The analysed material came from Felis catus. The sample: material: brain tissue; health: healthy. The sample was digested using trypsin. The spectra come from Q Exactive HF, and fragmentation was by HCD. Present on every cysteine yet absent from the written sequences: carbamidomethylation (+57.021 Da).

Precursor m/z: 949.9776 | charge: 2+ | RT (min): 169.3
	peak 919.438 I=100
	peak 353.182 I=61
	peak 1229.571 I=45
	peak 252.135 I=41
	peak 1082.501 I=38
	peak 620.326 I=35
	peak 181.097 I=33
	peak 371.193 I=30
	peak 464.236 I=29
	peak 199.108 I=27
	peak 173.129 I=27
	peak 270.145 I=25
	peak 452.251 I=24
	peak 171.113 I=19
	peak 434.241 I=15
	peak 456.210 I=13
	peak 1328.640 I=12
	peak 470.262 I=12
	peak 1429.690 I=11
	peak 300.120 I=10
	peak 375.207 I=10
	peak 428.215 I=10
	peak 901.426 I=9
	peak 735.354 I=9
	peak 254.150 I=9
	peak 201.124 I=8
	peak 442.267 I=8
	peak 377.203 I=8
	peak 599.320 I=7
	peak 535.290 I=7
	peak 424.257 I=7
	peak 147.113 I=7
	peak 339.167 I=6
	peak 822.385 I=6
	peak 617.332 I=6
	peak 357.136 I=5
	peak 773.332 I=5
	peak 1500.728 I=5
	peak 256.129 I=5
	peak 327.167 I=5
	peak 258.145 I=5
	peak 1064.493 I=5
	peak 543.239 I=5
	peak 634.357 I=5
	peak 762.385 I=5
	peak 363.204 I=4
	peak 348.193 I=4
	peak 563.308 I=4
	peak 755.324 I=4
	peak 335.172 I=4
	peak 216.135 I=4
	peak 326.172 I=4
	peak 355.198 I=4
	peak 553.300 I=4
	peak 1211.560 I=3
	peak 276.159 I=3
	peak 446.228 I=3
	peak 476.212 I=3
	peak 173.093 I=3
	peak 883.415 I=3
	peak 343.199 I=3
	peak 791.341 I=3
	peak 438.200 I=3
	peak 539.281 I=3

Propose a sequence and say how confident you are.
SIPTATVFYPSDGVSTEK
How sure: 0.99

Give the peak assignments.
147.11  y1 +K
276.16  y2 +E
377.20  y3 +T
464.24  y4 +S
563.31  y5 +V
620.33  y6 +G
735.35  y7 +D
822.39  y8 +S
919.44  y9 +P
1082.50  y10 +Y
1229.57  y11 +F
1328.64  y12 +V
1429.69  y13 +T
1500.73  y14 +A
201.12  b2 +SI
470.26  b5 +PTA
258.15  y2-H2O
446.23  y4-H2O
901.43  y9-H2O
1064.49  y10-H2O
1211.56  y11-H2O
452.25  b5-H2O
553.30  b6-H2O
173.13  a2
442.27  a5
171.11  PT-CO internal
173.09  TA internal
181.10  PT-H2O internal
199.11  PT internal
252.14  PTA-H2O internal
270.15  PTA internal
300.12  PSD internal
348.19  TVF internal
371.19  PTAT internal
456.21  PSDGV internal
543.24  PSDGVS internal
617.33  PTATVF internal